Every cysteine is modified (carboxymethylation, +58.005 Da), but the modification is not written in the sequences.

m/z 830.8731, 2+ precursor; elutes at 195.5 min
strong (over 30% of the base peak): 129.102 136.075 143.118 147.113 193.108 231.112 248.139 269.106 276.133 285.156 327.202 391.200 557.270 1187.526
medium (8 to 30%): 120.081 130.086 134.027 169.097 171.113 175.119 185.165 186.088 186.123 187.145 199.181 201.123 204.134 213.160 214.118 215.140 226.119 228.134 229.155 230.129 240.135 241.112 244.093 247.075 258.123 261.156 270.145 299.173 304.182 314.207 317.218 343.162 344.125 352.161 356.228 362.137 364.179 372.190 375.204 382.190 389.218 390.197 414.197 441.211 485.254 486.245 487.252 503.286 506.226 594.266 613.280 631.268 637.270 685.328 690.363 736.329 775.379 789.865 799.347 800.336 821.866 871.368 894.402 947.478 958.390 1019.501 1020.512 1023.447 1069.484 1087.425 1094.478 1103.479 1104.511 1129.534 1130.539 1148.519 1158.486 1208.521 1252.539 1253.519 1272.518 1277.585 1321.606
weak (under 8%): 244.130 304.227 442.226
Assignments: 147.113 -> y1 +K, 391.200 -> y3 +PM(+15.99), 506.226 -> y4 +D, 637.270 -> y5 +M, 800.336 -> y6 +Y, 871.368 -> y7 +A, 958.390 -> y8 +S, 1087.425 -> y9 +E, 1158.486 -> y10 +A, 1272.518 -> y11 +N, 276.133 -> b2 +QF, 389.218 -> b3 +L, 129.102 -> y1-H2O, 130.086 -> y1-NH3, 327.202 -> y3-CH4SO, 442.226 -> y4-CH4SO, 736.329 -> y6-CH4SO, 894.402 -> y8-CH4SO, 1023.447 -> y9-CH4SO, 1094.478 -> y10-CH4SO, 1208.521 -> y11-CH4SO, 1321.606 -> y12-CH4SO, 258.123 -> b2-H2O, 372.190 -> b3-NH3, 485.254 -> b4-H2O, 557.270 -> b5-NH3, 685.328 -> b6-H2O, 1252.539 -> b11-H2O, 1253.519 -> b11-NH3, 248.139 -> a2, 821.866 -> parent-H2O 2+, 299.173 -> internal-LNA, 344.125 -> internal-MDP, 375.204 -> internal-FLN, 120.081 -> imm(F), 136.075 -> imm(Y)
Leading candidate: QFLNAESAYMDPM(+15.99)K, high, 99%
Mods: oxidation on M13
Formula: C72H109N17O24S2
Monoisotopic mass: 1659.7273 Da
Precursor error: +2.6 ppm
Bonds covered: 11 of 13
Order taken from the database: Q1-F2, P12-M13

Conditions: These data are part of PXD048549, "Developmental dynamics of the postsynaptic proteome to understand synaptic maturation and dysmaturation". Species listed for the study: Callithrix jacchus and Mus musculus. Proteolysis was carried out with trypsin. Fragmentation by HCD; spectra measured on Q Exactive HF-X.